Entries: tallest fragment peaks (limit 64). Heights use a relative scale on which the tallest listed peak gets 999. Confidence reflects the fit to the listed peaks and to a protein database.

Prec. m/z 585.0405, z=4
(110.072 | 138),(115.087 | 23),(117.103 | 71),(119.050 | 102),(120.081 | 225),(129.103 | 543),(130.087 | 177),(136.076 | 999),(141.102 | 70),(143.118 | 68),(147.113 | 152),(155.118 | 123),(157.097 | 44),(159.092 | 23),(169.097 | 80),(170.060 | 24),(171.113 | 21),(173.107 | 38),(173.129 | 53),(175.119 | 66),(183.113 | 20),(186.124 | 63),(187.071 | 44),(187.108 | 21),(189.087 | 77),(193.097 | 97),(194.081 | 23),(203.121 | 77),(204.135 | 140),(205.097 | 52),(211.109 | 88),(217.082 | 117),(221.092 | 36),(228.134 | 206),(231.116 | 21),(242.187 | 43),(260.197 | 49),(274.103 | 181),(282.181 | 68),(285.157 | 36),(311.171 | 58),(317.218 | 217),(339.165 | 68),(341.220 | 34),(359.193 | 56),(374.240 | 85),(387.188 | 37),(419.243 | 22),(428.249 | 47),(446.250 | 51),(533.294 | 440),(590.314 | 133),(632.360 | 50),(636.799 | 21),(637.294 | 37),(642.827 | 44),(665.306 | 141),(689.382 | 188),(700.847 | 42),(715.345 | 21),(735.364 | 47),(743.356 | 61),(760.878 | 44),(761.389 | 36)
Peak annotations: y1 (147.113), y2 (260.197), y3 (317.218), y5 (533.294), y6 (632.360), y7 (689.382), b2 (228.134), b3 (341.220), b11++ (665.306), b13++ (743.356), y1-H2O (129.103), y1-NH3 (130.087), y2-H2O (242.187), y4-H2O (428.249), b2-NH3 (211.109), int GL-CO (143.118), int VG (157.097), int VS-H2O (169.097), int GL (171.113), int EG (187.071), int VS (187.108), int SE-CO (189.087), int GY-CO (193.097), int SE (217.082), int GY (221.092), int SEG (274.103), int SEGL (387.188), immonium H (110.072), immonium Y (136.076)
Sequence: VQLKDGSYH(+57.02)EDVGYGVSEGLK (doubtful, 30%); VQLK(+57.02)DGSYHEDVGYGVSEGLK (doubtful, 10%); VQLKD(+57.02)GSYHEDVGYGVSEGLK (doubtful, 5%); VQLKDGSYHED(+57.02)VGYGVSEGLK (doubtful, 5%)
The site of the modification is ambiguous.
Observed mass: 2336.133 Da

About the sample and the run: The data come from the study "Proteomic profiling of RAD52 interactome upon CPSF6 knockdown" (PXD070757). Sample species: Homo sapiens. Protein digestion was performed with trypsin. MS instrument: Q Exactive | fragmentation: HCD.